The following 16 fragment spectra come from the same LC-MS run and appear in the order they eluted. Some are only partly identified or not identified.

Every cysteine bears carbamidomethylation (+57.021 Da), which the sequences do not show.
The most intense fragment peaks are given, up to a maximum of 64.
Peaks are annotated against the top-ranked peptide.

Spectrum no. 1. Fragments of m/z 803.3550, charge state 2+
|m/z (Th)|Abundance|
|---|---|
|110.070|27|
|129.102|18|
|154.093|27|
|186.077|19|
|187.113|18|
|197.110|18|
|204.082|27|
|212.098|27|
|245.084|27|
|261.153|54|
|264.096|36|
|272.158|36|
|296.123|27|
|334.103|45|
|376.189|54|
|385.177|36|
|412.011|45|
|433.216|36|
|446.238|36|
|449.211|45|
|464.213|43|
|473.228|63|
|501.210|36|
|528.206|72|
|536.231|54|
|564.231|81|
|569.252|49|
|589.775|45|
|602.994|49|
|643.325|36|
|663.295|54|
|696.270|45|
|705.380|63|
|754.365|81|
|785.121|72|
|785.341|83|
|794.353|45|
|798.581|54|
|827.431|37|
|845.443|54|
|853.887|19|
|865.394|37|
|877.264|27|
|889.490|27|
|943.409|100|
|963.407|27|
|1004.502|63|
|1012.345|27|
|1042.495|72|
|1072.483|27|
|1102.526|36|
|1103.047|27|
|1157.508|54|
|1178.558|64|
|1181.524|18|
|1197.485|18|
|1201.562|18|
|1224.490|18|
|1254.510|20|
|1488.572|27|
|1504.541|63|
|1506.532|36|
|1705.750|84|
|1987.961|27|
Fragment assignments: 705.38 y7; 943.41 y9; 1042.50 y10; 1157.51 y11; 449.21 b4; 564.23 b5; 663.30 b6; 129.10 y1-H2O; 845.44 y9-H3PO4; 754.37 prec-H3PO4(2+); 794.35 prec-H2O(2+)
Proposed peptide: VSDFDVGT[+79.9663]PTSTTAK (0.50) / VSDFDVGTPTS[+79.9663]TTAK (0.15) / VSDFDVGTPTSTT[+79.9663]AK (0.10) / VSDFDVGTPTST[+79.9663]TAK (0.10)

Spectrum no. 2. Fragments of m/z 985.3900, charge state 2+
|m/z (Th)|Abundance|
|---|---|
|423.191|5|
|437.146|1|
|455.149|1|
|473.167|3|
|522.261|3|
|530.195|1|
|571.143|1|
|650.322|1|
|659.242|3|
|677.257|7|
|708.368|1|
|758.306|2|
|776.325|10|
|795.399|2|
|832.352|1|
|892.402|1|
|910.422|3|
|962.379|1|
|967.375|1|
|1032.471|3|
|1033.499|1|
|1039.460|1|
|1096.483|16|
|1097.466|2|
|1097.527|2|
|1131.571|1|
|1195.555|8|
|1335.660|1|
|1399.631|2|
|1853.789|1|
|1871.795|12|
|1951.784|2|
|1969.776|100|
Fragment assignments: 423.19 y3; 522.26 y4; 708.37 y6; 795.40 y7; 910.42 y8; 1039.46 y9; 1096.48 y10; 1195.56 y11; 1399.63 y13; 571.14 b6; 892.40 y8-H2O; 473.17 b6-H3PO4; 677.26 b8-H3PO4; 776.33 b9-H3PO4; 962.38 b11-H3PO4; 1969.78 prec
Proposed peptide: GSGS[+79.9663]SDGFVGEDSSVVM[+15.9949]EK (0.40) / GS[+79.9663]GSSDGFVGEDSSVVM[+15.9949]EK (0.30) / GSGSS[+79.9663]DGFVGEDSSVVM[+15.9949]EK (0.25)

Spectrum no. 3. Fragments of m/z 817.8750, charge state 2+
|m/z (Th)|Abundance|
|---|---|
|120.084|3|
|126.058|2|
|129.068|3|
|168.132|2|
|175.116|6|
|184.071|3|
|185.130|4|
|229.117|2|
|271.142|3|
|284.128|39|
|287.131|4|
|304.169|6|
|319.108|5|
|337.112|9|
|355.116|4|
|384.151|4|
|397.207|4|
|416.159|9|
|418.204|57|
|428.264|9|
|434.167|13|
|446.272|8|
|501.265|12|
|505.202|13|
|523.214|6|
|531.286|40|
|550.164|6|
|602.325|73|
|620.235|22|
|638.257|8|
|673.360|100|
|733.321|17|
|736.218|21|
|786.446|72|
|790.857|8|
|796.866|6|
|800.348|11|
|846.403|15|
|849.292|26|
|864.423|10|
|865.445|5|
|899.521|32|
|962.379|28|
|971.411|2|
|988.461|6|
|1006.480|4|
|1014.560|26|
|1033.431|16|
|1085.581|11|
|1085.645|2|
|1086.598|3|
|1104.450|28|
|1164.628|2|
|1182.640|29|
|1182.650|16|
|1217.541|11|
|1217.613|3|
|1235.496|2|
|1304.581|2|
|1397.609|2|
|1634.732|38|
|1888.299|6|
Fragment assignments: 175.12 y1; 418.20 y3; 531.29 y4; 602.33 y5; 673.36 y6; 786.45 y7; 899.52 y8; 1014.56 y9; 1085.58 y10; 1182.65 y11; 550.16 b5; 736.22 b7; 849.29 b8; 962.38 b9; 1033.43 b10; 1104.45 b11; 1217.54 b12; 287.13 y2-NH3; 1164.63 y11-H2O; 523.21 b6-H3PO4; 864.42 b9-H3PO4; 1006.48 b11-H3PO4; 1634.73 prec; 229.12 int DL; 397.21 int PADL
Proposed peptide: [-17.0265]-QSSS[+79.9663]PADLLAAINER (0.80) / [-17.0265]-QSS[+79.9663]SPADLLAAINER (0.10) / [-17.0265]-QS[+79.9663]SSPADLLAAINER (0.05)

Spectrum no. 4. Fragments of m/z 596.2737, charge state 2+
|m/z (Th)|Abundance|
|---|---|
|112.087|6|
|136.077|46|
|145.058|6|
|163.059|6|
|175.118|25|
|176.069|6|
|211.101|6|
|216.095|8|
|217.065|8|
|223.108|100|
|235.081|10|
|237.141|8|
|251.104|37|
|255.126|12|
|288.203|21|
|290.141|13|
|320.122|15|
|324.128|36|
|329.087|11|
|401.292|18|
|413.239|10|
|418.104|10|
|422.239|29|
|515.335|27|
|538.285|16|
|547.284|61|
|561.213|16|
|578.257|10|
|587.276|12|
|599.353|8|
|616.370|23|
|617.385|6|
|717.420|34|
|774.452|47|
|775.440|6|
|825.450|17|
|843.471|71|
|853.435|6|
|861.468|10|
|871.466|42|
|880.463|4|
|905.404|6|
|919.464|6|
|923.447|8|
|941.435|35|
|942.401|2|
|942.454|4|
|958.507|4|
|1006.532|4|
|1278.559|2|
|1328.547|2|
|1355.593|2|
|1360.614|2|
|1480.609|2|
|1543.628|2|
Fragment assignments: 175.12 y1; 288.20 y2; 401.29 y3; 515.34 y4; 616.37 y5; 717.42 y6; 774.45 y7; 941.44 y8; 251.10 b2; 418.10 b3; 599.35 y5-NH3; 843.47 y8-H3PO4; 923.45 y8-H2O; 422.24 y8-H3PO4(2+); 1006.53 y9-H3PO4; 320.12 b3-H3PO4; 919.46 b9-H3PO4; 223.11 a2; 547.28 prec-H3PO4(2+); 587.28 prec-H2O(2+); 112.09 immonium R-NH3; 136.08 immonium Y
Proposed peptide: SYS[+79.9663]GTTNLLR (0.99)
Mods: phosphorylation on S3
Chemical formula: C47H79N14O20P
Backbone bonds with an ion: 8 of 9

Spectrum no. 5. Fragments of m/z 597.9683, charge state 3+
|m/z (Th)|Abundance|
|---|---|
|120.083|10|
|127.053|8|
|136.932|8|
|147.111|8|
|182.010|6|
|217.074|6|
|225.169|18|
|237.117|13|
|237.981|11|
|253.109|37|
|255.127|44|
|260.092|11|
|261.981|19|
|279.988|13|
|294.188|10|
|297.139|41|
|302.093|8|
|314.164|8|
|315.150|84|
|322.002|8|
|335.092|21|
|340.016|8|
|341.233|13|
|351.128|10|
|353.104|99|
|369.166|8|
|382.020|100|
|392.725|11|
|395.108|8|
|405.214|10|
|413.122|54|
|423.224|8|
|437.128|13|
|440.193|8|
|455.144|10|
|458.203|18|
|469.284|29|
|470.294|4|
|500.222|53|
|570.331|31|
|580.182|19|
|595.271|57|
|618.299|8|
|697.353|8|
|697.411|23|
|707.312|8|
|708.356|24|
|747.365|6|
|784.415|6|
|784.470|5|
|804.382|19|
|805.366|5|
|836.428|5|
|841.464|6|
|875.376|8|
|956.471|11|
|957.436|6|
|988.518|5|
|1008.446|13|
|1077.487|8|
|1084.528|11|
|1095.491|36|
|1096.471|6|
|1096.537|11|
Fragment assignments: 147.11 y1; 423.22 y3; 595.27 y5; 708.36 y6; 836.43 y7; 1008.45 y9; 1095.49 y10; 341.23 b3; 469.28 b4; 697.41 b6; 392.73 b7(2+); 841.46 b8; 956.47 b9; 1084.53 b10; 405.21 y3-H2O; 1077.49 y10-H2O; 120.08 immonium F
Proposed peptide: RLAQEVSGDQLGDEFK (0.99)
Mods: none
Chemical formula: C76H122N22O28
Backbone bonds with an ion: 10 of 15

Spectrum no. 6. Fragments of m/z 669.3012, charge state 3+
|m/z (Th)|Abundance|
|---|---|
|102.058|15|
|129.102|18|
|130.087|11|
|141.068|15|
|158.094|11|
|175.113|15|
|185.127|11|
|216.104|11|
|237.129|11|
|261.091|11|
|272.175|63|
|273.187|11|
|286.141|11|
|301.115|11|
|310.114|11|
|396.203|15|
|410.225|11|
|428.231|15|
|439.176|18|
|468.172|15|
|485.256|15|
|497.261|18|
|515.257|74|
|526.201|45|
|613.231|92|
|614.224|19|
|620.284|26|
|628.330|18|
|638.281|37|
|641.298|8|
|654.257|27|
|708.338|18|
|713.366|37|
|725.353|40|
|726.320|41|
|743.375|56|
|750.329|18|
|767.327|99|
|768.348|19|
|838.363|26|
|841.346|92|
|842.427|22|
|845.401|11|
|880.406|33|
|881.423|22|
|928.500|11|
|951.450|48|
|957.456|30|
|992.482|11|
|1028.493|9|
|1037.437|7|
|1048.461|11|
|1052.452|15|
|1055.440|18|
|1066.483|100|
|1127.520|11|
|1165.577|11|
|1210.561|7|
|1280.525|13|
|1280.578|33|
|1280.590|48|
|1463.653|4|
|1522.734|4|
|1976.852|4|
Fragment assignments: 272.18 y2; 439.18 y3; 526.20 y4; 613.23 y5; 726.32 y6; 841.35 y7; 1055.44 y9; 620.28 y11(2+); 286.14 b3; 638.28 b6; 767.33 b7; 880.41 b8; 951.45 b9; 1066.48 b10; 1280.58 b12; 158.09 y1-NH3; 428.23 y4-H3PO4; 515.26 y5-H3PO4; 628.33 y6-H3PO4; 743.38 y7-H3PO4; 842.43 y8-H3PO4; 957.46 y9-H3PO4; 1037.44 y9-H2O; 1028.49 y10-H3PO4; 1048.46 b10-H2O; 1463.65 b14-NH3; 185.13 int LA; 310.11 int GDH
Proposed peptide: IGDHSQELADVDLSSS[+79.9663]PR (0.95)
Mods: phosphorylation on S16
Chemical formula: C79H129N24O35P
Backbone bonds with an ion: 12 of 17

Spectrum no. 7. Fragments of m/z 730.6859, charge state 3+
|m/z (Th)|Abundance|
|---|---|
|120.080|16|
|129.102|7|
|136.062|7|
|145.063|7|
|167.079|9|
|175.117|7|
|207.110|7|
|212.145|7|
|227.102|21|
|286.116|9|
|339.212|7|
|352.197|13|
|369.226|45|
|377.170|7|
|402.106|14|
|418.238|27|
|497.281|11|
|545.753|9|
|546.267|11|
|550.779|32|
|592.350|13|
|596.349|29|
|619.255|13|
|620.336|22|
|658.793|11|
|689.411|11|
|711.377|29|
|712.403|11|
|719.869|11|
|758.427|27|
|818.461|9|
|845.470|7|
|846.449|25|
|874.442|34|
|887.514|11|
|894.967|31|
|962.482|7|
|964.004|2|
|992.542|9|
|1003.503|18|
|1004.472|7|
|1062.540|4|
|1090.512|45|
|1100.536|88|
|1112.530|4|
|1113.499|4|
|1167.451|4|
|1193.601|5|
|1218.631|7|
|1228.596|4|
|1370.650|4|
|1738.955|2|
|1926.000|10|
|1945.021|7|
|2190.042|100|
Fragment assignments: 175.12 y1; 369.23 y3; 497.28 y4; 596.35 y5; 711.38 y6; 874.44 y7; 1003.50 y8; 1100.54 y9; 550.78 y9(2+); 1228.60 y10; 719.87 y12(2+); 846.45 y14(2+); 894.97 y15(2+); 402.11 b3; 1090.51 b9; 545.75 b9(2+); 658.79 b11(2+); 352.20 y3-NH3; 1945.02 y17-H3PO4; 992.54 b9-H3PO4; 1218.63 b11-H3PO4; 207.11 a2; 2190.04 prec; 227.10 int PE; 689.41 int PPRPLQ; 120.08 immonium F
Proposed peptide: FSS[+79.9663]PPRPLQPEYDVQPPR (0.65) / FS[+79.9663]SPPRPLQPEYDVQPPR (0.30)

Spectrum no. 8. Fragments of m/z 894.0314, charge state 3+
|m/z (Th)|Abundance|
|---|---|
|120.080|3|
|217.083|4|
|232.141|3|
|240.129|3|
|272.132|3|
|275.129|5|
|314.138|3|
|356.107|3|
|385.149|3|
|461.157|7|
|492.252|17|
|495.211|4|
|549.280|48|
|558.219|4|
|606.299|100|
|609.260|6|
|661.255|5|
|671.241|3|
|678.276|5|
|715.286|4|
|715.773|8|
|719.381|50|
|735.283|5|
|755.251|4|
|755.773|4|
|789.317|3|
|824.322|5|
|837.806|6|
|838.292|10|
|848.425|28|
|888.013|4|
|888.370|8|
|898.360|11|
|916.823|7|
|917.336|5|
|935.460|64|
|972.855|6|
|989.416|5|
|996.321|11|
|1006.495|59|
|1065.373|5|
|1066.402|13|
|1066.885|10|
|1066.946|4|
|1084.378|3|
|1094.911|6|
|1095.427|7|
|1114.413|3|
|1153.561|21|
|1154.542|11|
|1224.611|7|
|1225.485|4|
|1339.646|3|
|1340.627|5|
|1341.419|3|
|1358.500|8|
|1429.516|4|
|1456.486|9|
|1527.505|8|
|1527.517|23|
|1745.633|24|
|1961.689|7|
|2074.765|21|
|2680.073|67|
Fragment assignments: 232.14 y2; 492.25 y4; 549.28 y5; 606.30 y6; 719.38 y7; 848.43 y8; 935.46 y9; 1006.50 y10; 1153.56 y11; 1224.61 y12; 1339.65 y13; 275.13 b2; 495.21 b4; 609.26 b5; 996.32 b8; 671.24 b11(2+); 1456.49 b12; 1527.52 b13; 837.81 b14(2+); 1745.63 b15; 916.82 b16(2+); 1961.69 b17; 2074.77 b18; 1066.40 b19(2+); 1094.91 b20(2+); 314.14 b3-H2O; 678.28 b6-H3PO4; 735.28 b7-H3PO4; 898.36 b8-H3PO4; 1065.37 b9-H2O; 1114.41 b10-H3PO4; 1358.50 b12-H3PO4; 1429.52 b13-H3PO4; 715.29 b13-H3PO4(2+); 755.25 b13-H2O(2+); 824.32 b15-H3PO4(2+); 972.86 b17-NH3(2+); 888.01 prec-H2O(3+); 888.37 prec-NH3(3+); 2680.07 prec; 217.08 int SE; 120.08 immonium F
Proposed peptide: HHGYNS[+79.9663]GYSEEDAFASELGGPYGR (0.90) / HHGYNSGYS[+79.9663]EEDAFASELGGPYGR (0.10)
Mods: phosphorylation on S6
Chemical formula: C113H155N32O43P
Backbone bonds with an ion: 15 of 23

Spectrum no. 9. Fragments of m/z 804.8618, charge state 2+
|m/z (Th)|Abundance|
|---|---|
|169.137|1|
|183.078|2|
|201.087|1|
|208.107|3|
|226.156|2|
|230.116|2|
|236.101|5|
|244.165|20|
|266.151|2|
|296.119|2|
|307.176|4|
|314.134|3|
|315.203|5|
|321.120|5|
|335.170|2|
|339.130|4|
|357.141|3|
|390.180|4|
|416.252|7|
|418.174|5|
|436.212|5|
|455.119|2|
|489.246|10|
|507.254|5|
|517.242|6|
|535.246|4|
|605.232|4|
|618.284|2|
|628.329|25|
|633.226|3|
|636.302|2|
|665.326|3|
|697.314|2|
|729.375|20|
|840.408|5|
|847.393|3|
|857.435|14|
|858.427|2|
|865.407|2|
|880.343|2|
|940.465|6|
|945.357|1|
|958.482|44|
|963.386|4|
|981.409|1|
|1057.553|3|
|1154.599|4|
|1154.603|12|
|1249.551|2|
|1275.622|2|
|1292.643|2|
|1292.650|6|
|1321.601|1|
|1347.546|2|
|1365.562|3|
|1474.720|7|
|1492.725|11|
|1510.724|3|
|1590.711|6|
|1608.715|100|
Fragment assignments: 244.17 y2; 315.20 y3; 416.25 y4; 628.33 y6; 729.38 y7; 857.44 y8; 958.48 y9; 1057.55 y10; 1154.60 y11; 1321.60 y12; 201.09 b2; 455.12 b4; 880.34 b8; 1365.56 b13; 226.16 y2-H2O; 840.41 y8-NH3; 940.47 y9-H2O; 183.08 b2-H2O; 357.14 b4-H3PO4; 633.23 b6-H2O; 963.39 b9-H2O; 1347.55 b13-H2O; 1608.72 prec; 314.13 int TPD
Proposed peptide: EASS[+79.9663]PVTQTPDTAPK (0.95)
Mods: phosphorylation on S4
Chemical formula: C64H106N17O29P
Backbone bonds with an ion: 11 of 14

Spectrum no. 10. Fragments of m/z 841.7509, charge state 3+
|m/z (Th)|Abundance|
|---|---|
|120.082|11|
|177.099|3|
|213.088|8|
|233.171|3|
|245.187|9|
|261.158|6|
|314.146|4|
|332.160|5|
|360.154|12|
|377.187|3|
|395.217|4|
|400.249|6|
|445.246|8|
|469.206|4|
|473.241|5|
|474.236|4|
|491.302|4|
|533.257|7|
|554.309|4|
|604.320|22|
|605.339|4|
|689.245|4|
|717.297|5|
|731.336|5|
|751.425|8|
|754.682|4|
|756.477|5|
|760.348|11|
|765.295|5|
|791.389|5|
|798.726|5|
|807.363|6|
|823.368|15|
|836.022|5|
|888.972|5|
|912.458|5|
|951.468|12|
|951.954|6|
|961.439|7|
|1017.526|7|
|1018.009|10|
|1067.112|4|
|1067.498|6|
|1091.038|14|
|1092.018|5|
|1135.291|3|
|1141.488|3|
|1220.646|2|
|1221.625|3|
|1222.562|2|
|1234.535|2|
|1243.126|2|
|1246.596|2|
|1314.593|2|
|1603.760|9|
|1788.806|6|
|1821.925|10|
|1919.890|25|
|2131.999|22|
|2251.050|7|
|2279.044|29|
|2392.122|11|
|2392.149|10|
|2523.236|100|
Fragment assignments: 245.19 y2; 400.25 b3; 554.31 b5; 1246.60 b11; 1919.89 b18; 2132.00 b20; 2279.04 b21; 2392.15 b22; 751.43 b7-H3PO4; 823.37 b15-NH3(2+); 1788.81 b17-H2O; 1821.93 b18-H3PO4; 951.47 b18-H2O(2+); 951.95 b18-NH3(2+); 1017.53 b20-H3PO4(2+); 1091.04 b21-H3PO4(2+); 2251.05 a21; 2523.24 prec; 360.15 int PDF; 473.24 int IPDF; 120.08 immonium F
Proposed peptide: SRRPGKS[+79.9663]PVSNSQNSGSIPDFLL (0.35) / SRRPGKSPVSNSQNS[+79.9663]GSIPDFLL (0.20) / SRRPGKSPVSNSQNSGS[+79.9663]IPDFLL (0.15) / SRRPGKSPVSNS[+79.9663]QNSGSIPDFLL (0.10)

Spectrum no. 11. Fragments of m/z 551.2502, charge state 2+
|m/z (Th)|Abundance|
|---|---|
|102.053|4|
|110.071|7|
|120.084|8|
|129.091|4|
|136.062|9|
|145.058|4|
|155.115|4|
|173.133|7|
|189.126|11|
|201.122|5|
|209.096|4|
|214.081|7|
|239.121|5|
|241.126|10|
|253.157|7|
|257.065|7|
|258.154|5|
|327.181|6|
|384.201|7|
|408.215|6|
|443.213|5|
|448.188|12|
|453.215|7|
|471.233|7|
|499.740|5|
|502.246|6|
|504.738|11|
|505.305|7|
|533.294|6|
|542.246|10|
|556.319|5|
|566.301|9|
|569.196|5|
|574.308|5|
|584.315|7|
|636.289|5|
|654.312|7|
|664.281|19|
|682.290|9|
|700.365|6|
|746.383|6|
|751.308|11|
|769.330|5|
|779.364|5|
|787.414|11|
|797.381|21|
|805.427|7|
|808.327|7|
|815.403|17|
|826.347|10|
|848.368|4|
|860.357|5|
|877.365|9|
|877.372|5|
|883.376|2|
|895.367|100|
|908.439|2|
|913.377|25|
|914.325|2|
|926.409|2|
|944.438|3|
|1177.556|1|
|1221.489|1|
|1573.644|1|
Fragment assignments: 189.13 y2; 533.29 y6; 258.15 b2; 682.29 b6; 769.33 b7; 826.35 b8; 913.38 b9; 241.13 b2-NH3; 327.18 b3-H3PO4; 384.20 b4-H3PO4; 471.23 b5-H3PO4; 584.32 b6-H3PO4; 664.28 b6-H2O; 751.31 b7-H2O; 808.33 b8-H2O; 815.40 b9-H3PO4; 895.37 b9-H2O; 448.19 b9-H2O(2+); 504.74 b10-H2O(2+); 542.25 prec-H2O(2+); 201.12 int SI
Proposed peptide: TRS[+79.9663]GSISGSIG (0.95)
Mods: phosphorylation on S3
Chemical formula: C40H73N14O20P
Backbone bonds with an ion: 6 of 10

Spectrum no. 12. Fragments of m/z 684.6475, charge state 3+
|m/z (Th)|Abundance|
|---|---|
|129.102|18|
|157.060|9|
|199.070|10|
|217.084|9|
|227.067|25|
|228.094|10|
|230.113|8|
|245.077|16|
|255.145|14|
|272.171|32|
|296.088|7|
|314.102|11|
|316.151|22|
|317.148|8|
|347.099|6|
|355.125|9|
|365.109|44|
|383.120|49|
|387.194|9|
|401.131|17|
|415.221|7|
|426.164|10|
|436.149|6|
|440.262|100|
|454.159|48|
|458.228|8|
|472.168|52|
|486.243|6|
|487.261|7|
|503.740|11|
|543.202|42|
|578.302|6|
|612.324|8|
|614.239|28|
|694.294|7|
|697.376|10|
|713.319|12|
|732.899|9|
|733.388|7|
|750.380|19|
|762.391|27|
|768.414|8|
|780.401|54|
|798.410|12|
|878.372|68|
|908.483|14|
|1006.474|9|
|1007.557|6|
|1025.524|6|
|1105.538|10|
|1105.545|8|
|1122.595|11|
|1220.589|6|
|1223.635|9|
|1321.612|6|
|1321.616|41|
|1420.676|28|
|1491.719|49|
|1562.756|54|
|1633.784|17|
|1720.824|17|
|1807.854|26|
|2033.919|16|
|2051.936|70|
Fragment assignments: 272.17 y2; 440.26 y4; 694.29 y6; 878.37 y8; 1006.47 y9; 503.74 y9(2+); 1105.54 y10; 1321.62 y12; 1420.68 y13; 1491.72 y14; 1562.76 y15; 1633.78 y16; 1720.82 y17; 1807.85 y18; 245.08 b2; 255.15 y2-NH3; 780.40 y8-H3PO4; 1007.56 y10-H3PO4; 1122.60 y11-H3PO4; 1223.64 y12-H3PO4; 612.32 y12-H3PO4(2+); 697.38 y14-H3PO4(2+); 732.90 y15-H3PO4(2+); 768.41 y16-H3PO4(2+); 227.07 b2-H2O; 314.10 b3-H2O; 401.13 b4-H2O; 472.17 b5-H2O; 543.20 b6-H2O; 614.24 b7-H2O; 217.08 a2; 2051.94 prec; 230.11 int SAA; 316.15 int VTD; 317.15 int SSAA; 415.22 int VTDV
Proposed peptide: EDSSAAAVTDVKPSS[+79.9663]SPAPR (0.50) / EDSSAAAVTDVKPSSS[+79.9663]PAPR (0.45)

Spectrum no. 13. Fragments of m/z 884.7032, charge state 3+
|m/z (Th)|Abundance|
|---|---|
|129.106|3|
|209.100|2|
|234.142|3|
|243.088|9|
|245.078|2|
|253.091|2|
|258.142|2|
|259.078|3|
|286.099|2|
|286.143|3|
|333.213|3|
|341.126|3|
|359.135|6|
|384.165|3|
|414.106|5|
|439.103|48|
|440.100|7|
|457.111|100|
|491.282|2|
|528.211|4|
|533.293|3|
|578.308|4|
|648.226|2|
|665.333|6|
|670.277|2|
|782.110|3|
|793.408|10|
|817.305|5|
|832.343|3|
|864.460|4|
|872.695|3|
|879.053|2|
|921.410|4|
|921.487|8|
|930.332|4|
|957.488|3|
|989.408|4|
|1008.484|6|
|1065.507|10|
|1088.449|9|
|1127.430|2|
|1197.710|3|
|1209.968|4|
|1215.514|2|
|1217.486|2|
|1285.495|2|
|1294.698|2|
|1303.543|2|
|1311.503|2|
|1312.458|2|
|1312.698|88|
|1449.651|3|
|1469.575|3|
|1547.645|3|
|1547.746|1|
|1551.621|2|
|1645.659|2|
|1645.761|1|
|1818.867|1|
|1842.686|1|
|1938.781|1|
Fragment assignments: 234.14 y2; 333.21 y3; 491.28 y5; 578.31 y6; 665.33 y7; 793.41 y9; 1008.48 y12; 1065.51 y13; 286.14 b3; 1449.65 y18-NH3; 1547.75 y19-H2O; 670.28 b7-H3PO4; 817.31 b8-H3PO4; 989.41 b10-H3PO4; 1088.45 b11-H3PO4; 1312.46 b13-H2O; 1303.54 b14-H3PO4; 258.14 a3
Proposed peptide: [+42.0106]-AATGDT[+79.9663]EM[+15.9949]ATVGSAGEGSGAGASSSAVSK (0.50) / [+42.0106]-AATGDTEM[+15.9949]AT[+79.9663]VGSAGEGSGAGASSSAVSK (0.15) / [+42.0106]-AATGDTEM[+15.9949]ATVGS[+79.9663]AGEGSGAGASSSAVSK (0.10) / [+42.0106]-AAT[+79.9663]GDTEM[+15.9949]ATVGSAGEGSGAGASSSAVSK (0.05)

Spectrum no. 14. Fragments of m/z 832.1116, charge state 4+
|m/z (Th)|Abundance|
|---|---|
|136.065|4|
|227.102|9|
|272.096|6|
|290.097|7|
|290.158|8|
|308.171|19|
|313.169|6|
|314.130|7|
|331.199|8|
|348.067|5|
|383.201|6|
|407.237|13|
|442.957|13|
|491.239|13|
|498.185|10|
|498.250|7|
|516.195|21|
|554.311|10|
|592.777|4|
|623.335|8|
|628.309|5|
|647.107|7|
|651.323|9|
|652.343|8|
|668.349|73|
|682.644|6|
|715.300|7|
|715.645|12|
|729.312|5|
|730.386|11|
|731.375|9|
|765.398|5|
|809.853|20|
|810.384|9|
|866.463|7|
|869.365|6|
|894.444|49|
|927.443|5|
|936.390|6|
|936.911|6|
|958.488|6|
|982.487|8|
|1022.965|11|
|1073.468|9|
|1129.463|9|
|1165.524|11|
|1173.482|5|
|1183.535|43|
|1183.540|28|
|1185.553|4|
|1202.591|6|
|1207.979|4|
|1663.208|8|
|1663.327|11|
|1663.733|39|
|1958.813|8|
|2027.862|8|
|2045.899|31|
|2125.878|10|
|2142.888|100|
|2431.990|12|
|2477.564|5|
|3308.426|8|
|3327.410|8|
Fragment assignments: 331.20 y3; 927.44 y8; 936.39 y16(2+); 1958.81 y17; 2142.89 y19; 1129.46 y20(2+); 2431.99 y22; 308.17 b3; 407.24 b4; 554.31 b5; 668.35 b6; 765.40 b7; 383.20 b7(2+); 894.44 b8; 491.24 b9(2+); 1183.54 b11; 730.39 y7-H3PO4; 958.49 y9-H3PO4; 2027.86 y18-H2O; 2125.88 y19-NH3; 1022.97 y19-H3PO4(2+); 1207.98 y22-NH3(2+); 290.16 b3-H2O; 651.32 b6-NH3; 1165.52 b11-H2O; 1663.21 prec(2+); 227.10 int PE; 290.10 int SSD; 516.20 int PESSD
Proposed peptide: AVHVFNPESSDPSSSNQQNEDEVSSRS[+79.9663]PSK (0.60) / AVHVFNPESSDPSSSNQQNEDEVSS[+79.9663]RSPSK (0.15) / AVHVFNPESSDPSSSNQQNEDEVS[+79.9663]SRSPSK (0.15)

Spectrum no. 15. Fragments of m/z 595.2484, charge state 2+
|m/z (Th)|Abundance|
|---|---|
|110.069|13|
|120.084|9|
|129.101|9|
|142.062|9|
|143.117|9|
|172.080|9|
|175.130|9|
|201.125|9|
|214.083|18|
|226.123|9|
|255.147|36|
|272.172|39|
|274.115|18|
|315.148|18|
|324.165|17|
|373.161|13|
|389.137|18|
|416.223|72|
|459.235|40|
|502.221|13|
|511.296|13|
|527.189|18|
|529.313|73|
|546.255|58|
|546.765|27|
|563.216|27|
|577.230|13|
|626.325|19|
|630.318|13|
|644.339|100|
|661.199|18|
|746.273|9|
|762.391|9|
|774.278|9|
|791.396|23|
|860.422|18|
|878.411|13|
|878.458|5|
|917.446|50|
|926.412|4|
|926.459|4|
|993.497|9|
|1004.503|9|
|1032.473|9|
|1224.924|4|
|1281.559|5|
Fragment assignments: 272.17 y2; 416.22 y4; 529.31 y5; 644.34 y6; 791.40 y7; 661.20 b6; 774.28 b7; 255.15 y2-NH3; 511.30 y5-H2O; 626.33 y6-H2O; 860.42 y8-H3PO4; 917.45 y9-H3PO4; 459.24 y9-H3PO4(2+); 214.08 b3-H2O; 563.22 b6-H3PO4; 546.26 prec-H3PO4(2+)
Proposed peptide: SSGS[+79.9663]FDLGSPR (0.98)
Mods: phosphorylation on S4
Chemical formula: C46H73N14O21P
Backbone bonds with an ion: 5 of 10

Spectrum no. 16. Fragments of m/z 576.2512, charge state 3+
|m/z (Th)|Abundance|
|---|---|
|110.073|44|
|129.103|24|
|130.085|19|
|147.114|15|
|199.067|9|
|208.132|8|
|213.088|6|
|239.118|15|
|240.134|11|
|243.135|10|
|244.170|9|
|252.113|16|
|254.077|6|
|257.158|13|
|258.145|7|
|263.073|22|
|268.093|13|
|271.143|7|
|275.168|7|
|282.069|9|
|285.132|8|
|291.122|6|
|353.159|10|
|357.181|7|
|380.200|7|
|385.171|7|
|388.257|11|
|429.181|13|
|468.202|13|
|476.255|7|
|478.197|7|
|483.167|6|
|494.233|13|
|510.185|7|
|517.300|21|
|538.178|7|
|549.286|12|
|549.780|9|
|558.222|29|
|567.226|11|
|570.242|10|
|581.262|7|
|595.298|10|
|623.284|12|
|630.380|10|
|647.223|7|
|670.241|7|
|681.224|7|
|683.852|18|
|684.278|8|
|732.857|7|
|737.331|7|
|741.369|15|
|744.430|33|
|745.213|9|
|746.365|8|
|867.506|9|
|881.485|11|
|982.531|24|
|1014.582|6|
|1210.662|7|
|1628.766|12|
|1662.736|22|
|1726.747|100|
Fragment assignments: 147.11 y1; 275.17 y2; 388.26 y3; 517.30 y4; 630.38 y5; 744.43 y6; 881.49 y7; 982.53 y8; 549.29 y9(2+); 1210.66 y10; 263.07 b2; 745.21 b6; 670.24 b11(2+); 129.10 y1-H2O; 130.09 y1-NH3; 258.15 y2-NH3; 683.85 y12-H3PO4(2+); 741.37 y13-H3PO4(2+); 483.17 b8-H2O(2+); 570.24 prec-H2O(3+); 1726.75 prec; 353.16 int THN; 357.18 int NIE; 110.07 immonium H
Proposed peptide: M[+15.9949]DSS[+79.9663]LDTHNIELQK (0.60) / M[+15.9949]DS[+79.9663]SLDTHNIELQK (0.35)

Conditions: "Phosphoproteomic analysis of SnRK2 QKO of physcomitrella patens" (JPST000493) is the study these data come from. The study looks for phosphoproteins that act downstream of SnRK2 protein kinases in abscisic acid (ABA) signalling in the moss Physcomitrella patens. Phosphoproteomes of a SnRK2 quadruple knockout mutant were measured by label-free LC-MS/MS, presumably alongside wild type. Phosphopeptide analysis by LC-MS/MS on a TripleTOF 5600; identification with Mascot and label-free quantification with Skyline. Recorded for this sample: organism: Physcomitrella patens. Digested with trypsin. Source instrument: TripleTOF 5600.